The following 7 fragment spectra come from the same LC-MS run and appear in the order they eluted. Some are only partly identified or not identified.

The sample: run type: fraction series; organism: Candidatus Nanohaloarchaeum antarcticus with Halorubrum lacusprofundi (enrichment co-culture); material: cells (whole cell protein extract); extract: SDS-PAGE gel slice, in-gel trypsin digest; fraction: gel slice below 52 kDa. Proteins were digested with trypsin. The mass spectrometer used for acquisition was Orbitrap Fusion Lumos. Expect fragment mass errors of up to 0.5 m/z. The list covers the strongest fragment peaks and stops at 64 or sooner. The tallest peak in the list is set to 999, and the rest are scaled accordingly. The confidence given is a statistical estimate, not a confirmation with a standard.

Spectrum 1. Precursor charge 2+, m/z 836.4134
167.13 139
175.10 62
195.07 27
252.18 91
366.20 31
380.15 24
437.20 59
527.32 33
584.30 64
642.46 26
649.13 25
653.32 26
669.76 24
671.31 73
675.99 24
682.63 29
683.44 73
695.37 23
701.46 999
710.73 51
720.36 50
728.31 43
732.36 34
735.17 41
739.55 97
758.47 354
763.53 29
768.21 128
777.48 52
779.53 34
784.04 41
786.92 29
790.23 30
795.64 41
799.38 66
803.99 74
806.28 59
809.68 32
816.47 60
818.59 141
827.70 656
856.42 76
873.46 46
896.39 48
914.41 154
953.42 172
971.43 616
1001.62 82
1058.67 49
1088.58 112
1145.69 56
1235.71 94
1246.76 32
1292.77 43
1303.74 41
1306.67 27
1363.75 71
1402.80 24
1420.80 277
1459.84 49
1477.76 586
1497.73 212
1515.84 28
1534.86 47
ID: H(cam)GGGAFSGKDPSKVDR - 55%; else (cam)-HGGGAFSGKDPSKVDR - 20%
Too few site-determining ions to place the modification firmly.
Measured neutral mass: 1670.812 Da
Peak assignments, assuming the first:
167.13 139 a1
175.10 62 y1
195.07 27 ?
252.18 91 b2
366.20 31 b4
380.15 24 ?
437.20 59 b5
527.32 33 ?
584.30 64 b6
642.46 26 ?
649.13 25 ?
653.32 26 b7-H2O
669.76 24 ?
671.31 73 b7
675.99 24 ?
682.63 29 ?
683.44 73 y6-H2O
695.37 23 ?
701.46 999 y6
710.73 51 ?
720.36 50 ?
728.31 43 b8
732.36 34 ?
735.17 41 ?
739.55 97 y15 2+
758.47 354 ?
763.53 29 ?
768.21 128 ?
777.48 52 ?
779.53 34 ?
784.04 41 ?
786.92 29 ?
790.23 30 ?
795.64 41 ?
799.38 66 y7-NH3
803.99 74 ?
806.28 59 ?
809.68 32 ?
816.47 60 y7
818.59 141 ?
827.70 656 p-H2O 2+
856.42 76 b9
873.46 46 ?
896.39 48 ?
914.41 154 ?
953.42 172 b10-H2O
971.43 616 b10
1001.62 82 y9
1058.67 49 ?
1088.58 112 y10
1145.69 56 ?
1235.71 94 y11
1246.76 32 ?
1292.77 43 ?
1303.74 41 ?
1306.67 27 y12
1363.75 71 y13
1402.80 24 y14-H2O
1420.80 277 y14
1459.84 49 y15-H2O
1477.76 586 y15
1497.73 212 b15
1515.84 28 ?
1534.86 47 ?

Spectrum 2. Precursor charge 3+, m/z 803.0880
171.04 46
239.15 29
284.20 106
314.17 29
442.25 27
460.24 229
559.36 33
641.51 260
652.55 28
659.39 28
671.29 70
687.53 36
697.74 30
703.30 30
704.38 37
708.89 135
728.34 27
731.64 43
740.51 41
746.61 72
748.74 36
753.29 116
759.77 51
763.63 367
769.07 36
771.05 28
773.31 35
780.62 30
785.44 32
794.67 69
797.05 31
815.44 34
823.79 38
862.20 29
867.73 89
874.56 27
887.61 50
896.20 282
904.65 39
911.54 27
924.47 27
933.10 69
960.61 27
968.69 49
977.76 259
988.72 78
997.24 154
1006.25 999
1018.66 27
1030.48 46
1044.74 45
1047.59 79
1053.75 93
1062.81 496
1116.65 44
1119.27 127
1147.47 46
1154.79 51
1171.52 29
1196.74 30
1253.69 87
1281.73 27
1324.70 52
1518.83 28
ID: VAIIGYGSQGHAHANNLKE(cam)SGVK - 35%; else VAIIGYGSQGHAH(cam)ANNLKESGVK - 15%; else VAIIGYGSQGHAHANNLK(cam)ESGVK - 10%
Too few site-determining ions to place the modification firmly.
Measured neutral mass: 2406.242 Da
Peak assignments, assuming the first:
171.04 46 b2
239.15 29 ?
284.20 106 b3
314.17 29 ?
442.25 27 ?
460.24 229 ?
559.36 33 ?
641.51 260 ?
652.55 28 ?
659.39 28 ?
671.29 70 ?
687.53 36 ?
697.74 30 ?
703.30 30 ?
704.38 37 y6
708.89 135 y20 3+
728.34 27 ?
731.64 43 y13 2+
740.51 41 ?
746.61 72 ?
748.74 36 ?
753.29 116 ?
759.77 51 ?
763.63 367 ?
769.07 36 ?
771.05 28 ?
773.31 35 ?
780.62 30 ?
785.44 32 ?
794.67 69 ?
797.05 31 ?
815.44 34 ?
823.79 38 ?
862.20 29 ?
867.73 89 y16 2+
874.56 27 ?
887.61 50 ?
896.20 282 y17 2+
904.65 39 ?
911.54 27 ?
924.47 27 ?
933.10 69 ?
960.61 27 ?
968.69 49 ?
977.76 259 y18 2+
988.72 78 ?
997.24 154 y19-H2O 2+
1006.25 999 y19 2+
1018.66 27 ?
1030.48 46 ?
1044.74 45 ?
1047.59 79 ?
1053.75 93 ?
1062.81 496 y20 2+
1116.65 44 y10
1119.27 127 y21 2+
1147.47 46 ?
1154.79 51 ?
1171.52 29 ?
1196.74 30 ?
1253.69 87 y11
1281.73 27 ?
1324.70 52 y12
1518.83 28 y14

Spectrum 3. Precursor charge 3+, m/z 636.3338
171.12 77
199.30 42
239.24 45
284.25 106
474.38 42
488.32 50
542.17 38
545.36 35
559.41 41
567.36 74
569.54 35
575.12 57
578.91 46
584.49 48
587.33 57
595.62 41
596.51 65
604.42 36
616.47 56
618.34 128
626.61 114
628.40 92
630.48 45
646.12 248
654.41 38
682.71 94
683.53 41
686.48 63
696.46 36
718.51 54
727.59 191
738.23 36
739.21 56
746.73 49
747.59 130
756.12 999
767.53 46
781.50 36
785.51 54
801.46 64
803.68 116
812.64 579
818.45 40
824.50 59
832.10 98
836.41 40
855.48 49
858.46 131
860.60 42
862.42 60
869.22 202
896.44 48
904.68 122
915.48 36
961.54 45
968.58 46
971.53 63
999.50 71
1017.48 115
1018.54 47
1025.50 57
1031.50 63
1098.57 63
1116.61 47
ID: not identified
Measured neutral mass: 1905.980 Da

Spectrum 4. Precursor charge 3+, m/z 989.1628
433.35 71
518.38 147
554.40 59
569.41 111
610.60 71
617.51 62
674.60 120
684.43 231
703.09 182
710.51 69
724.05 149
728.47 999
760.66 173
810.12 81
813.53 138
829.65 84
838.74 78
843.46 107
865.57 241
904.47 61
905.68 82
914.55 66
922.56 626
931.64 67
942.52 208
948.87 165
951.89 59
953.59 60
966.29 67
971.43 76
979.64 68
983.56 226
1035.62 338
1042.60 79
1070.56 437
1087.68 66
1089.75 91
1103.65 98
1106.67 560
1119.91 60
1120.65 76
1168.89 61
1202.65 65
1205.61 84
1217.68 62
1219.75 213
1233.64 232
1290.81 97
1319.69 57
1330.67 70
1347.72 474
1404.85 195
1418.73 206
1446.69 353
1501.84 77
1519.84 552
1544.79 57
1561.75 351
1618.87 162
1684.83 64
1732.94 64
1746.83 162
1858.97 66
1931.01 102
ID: RELGIDEEQYNVN(deam)GGAIAIGHPLGASGAR - 98%
Mods: deamidation on N13; Monoisotopic mass: 2964.4690 Da; Precursor mass error: -0.8 ppm; Measured neutral mass: 2964.467 Da
Peak assignments:
433.35 71 y9 2+
518.38 147 y6
554.40 59 ?
569.41 111 b5
610.60 71 y13 2+
617.51 62 b10 2+
674.60 120 y15 2+ or b11 2+
684.43 231 b6
703.09 182 y16 2+
710.51 69 y8-H2O
724.05 149 b12 2+
728.47 999 y8
760.66 173 y17 2+
810.12 81 y18 2+ or b14 2+
813.53 138 b7
829.65 84 b15-H2O 2+
838.74 78 b15 2+
843.46 107 ?
865.57 241 y9
904.47 61 y10-H2O
905.68 82 ?
914.55 66 a8
922.56 626 y10
931.64 67 ?
942.52 208 b8
948.87 165 y20 2+
951.89 59 ?
953.59 60 ?
966.29 67 b18 2+
971.43 76 ?
979.64 68 ?
983.56 226 p-H2O 3+
1035.62 338 y11
1042.60 79 ?
1070.56 437 b9
1087.68 66 ?
1089.75 91 ?
1103.65 98 ?
1106.67 560 y12
1119.91 60 b21 2+
1120.65 76 ?
1168.89 61 ?
1202.65 65 y13-NH3
1205.61 84 a10
1217.68 62 ?
1219.75 213 y13
1233.64 232 b10
1290.81 97 y14
1319.69 57 a11
1330.67 70 b11-NH3
1347.72 474 b11 or y15
1404.85 195 y16
1418.73 206 a12
1446.69 353 b12
1501.84 77 y17-H2O
1519.84 552 y17
1544.79 57 b13-NH3
1561.75 351 b13
1618.87 162 y18 or b14
1684.83 64 ?
1732.94 64 y19
1746.83 162 b16
1858.97 66 ?
1931.01 102 b18

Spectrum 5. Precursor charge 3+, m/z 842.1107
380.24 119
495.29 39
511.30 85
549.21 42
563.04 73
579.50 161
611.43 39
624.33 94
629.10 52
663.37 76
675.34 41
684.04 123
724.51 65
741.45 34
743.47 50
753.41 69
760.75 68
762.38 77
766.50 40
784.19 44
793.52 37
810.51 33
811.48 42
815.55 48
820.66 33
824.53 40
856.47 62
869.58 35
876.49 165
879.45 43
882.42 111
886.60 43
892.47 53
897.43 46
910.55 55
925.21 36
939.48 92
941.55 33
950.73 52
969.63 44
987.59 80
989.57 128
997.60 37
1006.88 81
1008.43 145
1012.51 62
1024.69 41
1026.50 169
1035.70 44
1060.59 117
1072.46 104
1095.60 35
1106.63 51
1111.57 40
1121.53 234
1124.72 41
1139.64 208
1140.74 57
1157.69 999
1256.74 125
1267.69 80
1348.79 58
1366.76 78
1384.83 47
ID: LEHMIEEGSLKVPAINVNDSVTK isolated at M+1 - 99%
Mods: none; Monoisotopic mass: 2522.3050 Da; Measured neutral mass: 2523.310 Da (M+1 peak)
Peak assignments:
380.24 119 b3
495.29 39 y9 2+
511.30 85 b4
549.21 42 ?
563.04 73 ?
579.50 161 y11 2+
611.43 39 ?
624.33 94 b5
629.10 52 y12 2+
663.37 76 y6
675.34 41 ?
684.04 123 b12 2+ or y13-H2O 2+
724.51 65 ?
741.45 34 ?
743.47 50 ?
753.41 69 b6
760.75 68 ?
762.38 77 y7
766.50 40 ?
784.19 44 ?
793.52 37 ?
810.51 33 ?
811.48 42 ?
815.55 48 ?
820.66 33 ?
824.53 40 b15 2+
856.47 62 ?
869.58 35 ?
876.49 165 y8
879.45 43 ?
882.42 111 b7
886.60 43 ?
892.47 53 ?
897.43 46 ?
910.55 55 ?
925.21 36 ?
939.48 92 b8
941.55 33 ?
950.73 52 y18 2+
969.63 44 ?
987.59 80 ?
989.57 128 y9
997.60 37 ?
1006.88 81 y19 2+
1008.43 145 b9-H2O
1012.51 62 ?
1024.69 41 ?
1026.50 169 b9
1035.70 44 ?
1060.59 117 y10
1072.46 104 y20 2+
1095.60 35 ?
1106.63 51 ?
1111.57 40 a10
1121.53 234 b10-H2O
1124.72 41 ?
1139.64 208 b10 or y11-H2O
1140.74 57 ?
1157.69 999 y11
1256.74 125 y12
1267.69 80 b11
1348.79 58 ?
1366.76 78 b12
1384.83 47 y13

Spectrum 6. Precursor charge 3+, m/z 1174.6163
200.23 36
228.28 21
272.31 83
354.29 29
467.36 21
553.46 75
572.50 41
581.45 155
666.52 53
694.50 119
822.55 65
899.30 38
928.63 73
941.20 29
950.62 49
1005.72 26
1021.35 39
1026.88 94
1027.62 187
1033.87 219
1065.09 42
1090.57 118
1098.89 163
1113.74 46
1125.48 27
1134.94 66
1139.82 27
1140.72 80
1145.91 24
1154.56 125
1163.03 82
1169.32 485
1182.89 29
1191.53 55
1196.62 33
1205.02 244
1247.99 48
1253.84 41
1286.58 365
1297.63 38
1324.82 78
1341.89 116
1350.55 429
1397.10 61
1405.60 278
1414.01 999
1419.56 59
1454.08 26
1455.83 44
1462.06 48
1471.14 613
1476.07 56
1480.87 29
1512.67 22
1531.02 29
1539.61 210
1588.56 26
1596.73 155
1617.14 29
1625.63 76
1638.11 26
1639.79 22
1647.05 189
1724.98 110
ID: NITDHIQQYTQIGGARPFGVALIVGGIENGEPR isolated at M+1 - 99%
Mods: none; Monoisotopic mass: 3519.8223 Da; Measured neutral mass: 3520.827 Da (M+1 peak)
Peak assignments:
200.23 36 a2
228.28 21 b2
272.31 83 y2
354.29 29 ?
467.36 21 ?
553.46 75 a5
572.50 41 y5
581.45 155 b5
666.52 53 a6
694.50 119 b6
822.55 65 b7
899.30 38 b16 2+
928.63 73 y9
941.20 29 ?
950.62 49 b8
1005.72 26 ?
1021.35 39 ?
1026.88 94 y29 3+
1027.62 187 y10
1033.87 219 y21 2+
1065.09 42 ?
1090.57 118 ?
1098.89 163 y31 3+ or b20 2+
1113.74 46 b9
1125.48 27 ?
1134.94 66 b21 2+
1139.82 27 ?
1140.72 80 y11
1145.91 24 ?
1154.56 125 y23 2+
1163.03 82 ?
1169.32 485 ?
1182.89 29 ?
1191.53 55 ?
1196.62 33 b10-H2O
1205.02 244 y24 2+
1247.99 48 b23 2+
1253.84 41 y12
1286.58 365 y25 2+
1297.63 38 ?
1324.82 78 y13
1341.89 116 ?
1350.55 429 y26 2+
1397.10 61 ?
1405.60 278 y27-H2O 2+
1414.01 999 y27 2+
1419.56 59 ?
1454.08 26 ?
1455.83 44 b12
1462.06 48 y28-H2O 2+
1471.14 613 y28 2+
1476.07 56 ?
1480.87 29 y15
1512.67 22 ?
1531.02 29 ?
1539.61 210 y29 2+
1588.56 26 ?
1596.73 155 y30 2+
1617.14 29 ?
1625.63 76 b31 2+
1638.11 26 ?
1639.79 22 ?
1647.05 189 ?
1724.98 110 y17

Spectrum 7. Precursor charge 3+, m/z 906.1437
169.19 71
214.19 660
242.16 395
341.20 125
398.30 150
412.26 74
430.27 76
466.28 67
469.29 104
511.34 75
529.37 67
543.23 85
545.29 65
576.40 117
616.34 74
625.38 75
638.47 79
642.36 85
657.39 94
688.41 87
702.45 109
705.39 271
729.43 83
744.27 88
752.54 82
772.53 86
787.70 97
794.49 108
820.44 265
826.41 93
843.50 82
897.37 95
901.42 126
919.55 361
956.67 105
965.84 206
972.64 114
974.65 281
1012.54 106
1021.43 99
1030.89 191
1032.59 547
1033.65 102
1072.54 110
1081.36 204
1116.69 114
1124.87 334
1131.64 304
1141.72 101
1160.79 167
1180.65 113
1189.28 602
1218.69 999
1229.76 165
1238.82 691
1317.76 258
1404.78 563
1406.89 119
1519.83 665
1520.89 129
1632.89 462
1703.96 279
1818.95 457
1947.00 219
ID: (cam)-AIVGASTLQDALDSVSVLVDEC(cam)KIR - 65%
Measured neutral mass: 2715.409 Da
Peak assignments:
169.19 71 ?
214.19 660 a2
242.16 395 b2
341.20 125 b3
398.30 150 b4
412.26 74 ?
430.27 76 ?
466.28 67 ?
469.29 104 b5
511.34 75 ?
529.37 67 ?
543.23 85 ?
545.29 65 y14 3+
576.40 117 y4
616.34 74 ?
625.38 75 ?
638.47 79 ?
642.36 85 ?
657.39 94 b7
688.41 87 y5-NH3
702.45 109 ?
705.39 271 y5
729.43 83 ?
744.27 88 ?
752.54 82 b8-H2O
772.53 86 ?
787.70 97 ?
794.49 108 ?
820.44 265 y6
826.41 93 ?
843.50 82 ?
897.37 95 ?
901.42 126 ?
919.55 361 y7
956.67 105 ?
965.84 206 ?
972.64 114 ?
974.65 281 ?
1012.54 106 ?
1021.43 99 ?
1030.89 191 y18 2+
1032.59 547 y8
1033.65 102 y8 13C
1072.54 110 y19-NH3 2+ or y19-H2O 2+
1081.36 204 y19 2+
1116.69 114 ?
1124.87 334 y20 2+
1131.64 304 y9
1141.72 101 ?
1160.79 167 ?
1180.65 113 ?
1189.28 602 ?
1218.69 999 y10
1229.76 165 ?
1238.82 691 ?
1317.76 258 y11
1404.78 563 y12
1406.89 119 ?
1519.83 665 y13
1520.89 129 y13 13C
1632.89 462 y14
1703.96 279 y15
1818.95 457 y16
1947.00 219 y17